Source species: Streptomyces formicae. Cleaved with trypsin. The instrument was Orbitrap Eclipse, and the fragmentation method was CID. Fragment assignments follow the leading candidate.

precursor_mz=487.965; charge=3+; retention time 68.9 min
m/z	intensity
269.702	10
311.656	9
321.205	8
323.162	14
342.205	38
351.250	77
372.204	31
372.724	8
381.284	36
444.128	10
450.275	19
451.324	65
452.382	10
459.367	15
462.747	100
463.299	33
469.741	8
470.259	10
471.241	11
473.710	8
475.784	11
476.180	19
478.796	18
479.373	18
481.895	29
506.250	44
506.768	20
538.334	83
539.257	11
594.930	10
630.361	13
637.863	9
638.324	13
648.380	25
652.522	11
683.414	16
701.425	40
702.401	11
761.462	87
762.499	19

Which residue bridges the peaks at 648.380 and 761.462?
Observed difference: 113.082. Matching residue: leucine or isoleucine (L/I). Residue mass: 113.084.

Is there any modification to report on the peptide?
Yes, namely a TMTpro tag on the N-terminus and a TMTpro tag on K7.

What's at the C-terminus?
That is lysine (K).

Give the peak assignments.
761.462 b4
538.334 y2
451.324 y1
701.425 y3
342.205 y3-H2O++
648.380 b3
683.414 y3-H2O
630.361 b3-H2O

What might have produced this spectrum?
(+304.21)-IETIYSK(+304.21), probability 0.99